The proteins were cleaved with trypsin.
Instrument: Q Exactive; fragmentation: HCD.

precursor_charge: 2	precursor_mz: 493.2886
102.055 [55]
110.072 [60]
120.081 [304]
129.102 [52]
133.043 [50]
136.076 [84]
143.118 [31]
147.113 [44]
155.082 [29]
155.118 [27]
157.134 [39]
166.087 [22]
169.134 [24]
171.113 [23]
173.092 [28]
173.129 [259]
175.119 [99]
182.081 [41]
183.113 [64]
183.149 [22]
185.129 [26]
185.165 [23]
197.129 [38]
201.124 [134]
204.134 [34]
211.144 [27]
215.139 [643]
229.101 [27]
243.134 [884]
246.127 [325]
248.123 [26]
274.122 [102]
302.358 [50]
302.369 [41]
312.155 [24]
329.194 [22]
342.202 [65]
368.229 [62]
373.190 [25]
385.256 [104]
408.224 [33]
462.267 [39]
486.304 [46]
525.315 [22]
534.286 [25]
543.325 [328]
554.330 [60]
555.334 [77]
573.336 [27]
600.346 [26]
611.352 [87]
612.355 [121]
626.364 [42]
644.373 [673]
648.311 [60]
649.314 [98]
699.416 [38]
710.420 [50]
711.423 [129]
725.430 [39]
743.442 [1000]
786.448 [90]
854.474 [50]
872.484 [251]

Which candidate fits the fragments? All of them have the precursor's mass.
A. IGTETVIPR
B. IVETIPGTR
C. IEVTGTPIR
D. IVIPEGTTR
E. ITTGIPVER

Best fit: C

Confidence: confident, 99%
Annotated peaks: 175.119 (y_1); 385.256 (y_3); 486.304 (y_4); 543.325 (y_5); 644.373 (y_6); 743.442 (y_7); 872.484 (y_8); 243.134 (b_2); 342.202 (b_3); 368.229 (y_3-NH3); 525.315 (y_5-H2O); 626.364 (y_6-H2O); 725.430 (y_7-H2O); 854.474 (y_8-H2O); 215.139 (a_2); 173.129 (int. VT-CO); 183.113 (int. VT-H2O); 183.149 (int. PI-CO); 201.124 (int. VT); 211.144 (int. PI); 102.055 (E immonium)